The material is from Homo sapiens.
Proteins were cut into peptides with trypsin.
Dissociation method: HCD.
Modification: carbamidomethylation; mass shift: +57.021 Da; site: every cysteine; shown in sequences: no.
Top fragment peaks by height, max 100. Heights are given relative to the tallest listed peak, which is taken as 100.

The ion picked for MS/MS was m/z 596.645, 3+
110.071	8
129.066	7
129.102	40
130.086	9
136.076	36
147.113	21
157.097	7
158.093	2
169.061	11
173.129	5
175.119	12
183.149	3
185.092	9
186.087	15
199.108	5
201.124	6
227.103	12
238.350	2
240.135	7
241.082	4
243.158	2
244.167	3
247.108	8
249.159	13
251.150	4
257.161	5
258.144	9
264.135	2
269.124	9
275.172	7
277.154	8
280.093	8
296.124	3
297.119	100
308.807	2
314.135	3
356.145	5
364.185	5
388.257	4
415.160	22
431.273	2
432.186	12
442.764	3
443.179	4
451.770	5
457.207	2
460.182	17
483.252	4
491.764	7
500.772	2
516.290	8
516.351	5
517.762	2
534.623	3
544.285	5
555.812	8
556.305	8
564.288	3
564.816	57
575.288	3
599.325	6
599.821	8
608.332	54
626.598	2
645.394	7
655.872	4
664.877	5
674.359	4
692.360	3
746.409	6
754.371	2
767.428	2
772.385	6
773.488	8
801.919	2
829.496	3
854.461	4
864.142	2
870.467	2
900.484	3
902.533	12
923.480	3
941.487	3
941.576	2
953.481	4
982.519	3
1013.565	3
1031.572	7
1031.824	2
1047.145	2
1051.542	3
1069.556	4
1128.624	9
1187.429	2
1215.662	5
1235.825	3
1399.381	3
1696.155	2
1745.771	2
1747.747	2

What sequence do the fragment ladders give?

The uncharged mass of the precursor at m/z 596.645 (3+) is 1786.913 Da.

We read the y series from the C-terminus, starting from water plus a proton (19.018):
y1 147.113: +128.095 = K
y2 275.172: +128.059 = Q
y3 388.257: +113.085 = L/I
y4 516.351: +128.094 = K
y5 645.394: +129.043 = E
y6 773.488: +128.094 = K
y7 902.533: +129.045 = E
y8 1031.572: +129.039 = E
y9 1128.624: +97.052 = P
y10 1215.662: +87.038 = S
MH+ exceeds the last y ion by 572.26, corresponding to a stretch of undetermined residues

b ladder, read from the N-terminal end, beginning with a proton (1.007):
b 169.061: +168.054 = a stretch of undetermined residues
b 297.119: +128.058 = Q
b 460.182: +163.063 = Y

Across the two ladders, b 460.182 to the complement of y 1215.662: 113.08 = L/I

Partial sequence: <168.054>QYLSPEEKEKLQK. L stands for leucine or isoleucine, which have the same mass.

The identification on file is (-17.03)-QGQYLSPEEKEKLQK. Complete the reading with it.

(-17.03)-QG accounts for the 168.054 gap (calc. 168.053).
Its calculated mass is 1786.910 Da, and the precursor gives 1786.913.

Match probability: 99%
Fragment assignments: 129.10 y1-H2O; 130.09 y1-NH3; 136.08 imm(Y); 147.11 y1; 157.10 int. SP-CO; 158.09 int. GQ-CO; 169.06 b2; 173.13 int. LS-CO; 185.09 int. SP; 186.09 int. GQ; 199.11 int. PE-CO; 201.12 int. LS; 227.10 int. PE; 249.16 int. YL-CO; 257.16 y2-H2O; 258.14 y2-NH3; 269.12 a3; 275.17 y2; 277.15 int. YL; 280.09 b3-NH3; 296.12 int. SPE-H2O; 297.12 b3; 314.14 int. SPE; 356.15 int. PEE; 364.19 int. YLS; 388.26 y3; 432.19 a4; 442.76 y7-H2O++; 443.18 int. SPEE; 451.77 y7++; 460.18 b4; 516.29 y8++; 516.35 y4; 555.81 y9-H2O++; 556.31 y9-NH3++; 564.82 y9++; 599.33 y10-H2O++; 599.82 y10-NH3++; 608.33 y10++; 645.39 y5; 655.87 y11-H2O++; 664.88 y11++; 746.41 y12++; 773.49 y6; 801.92 y13-NH3++; 902.53 y7; 1013.57 y8-H2O; 1031.57 y8; 1128.62 y9; 1215.66 y10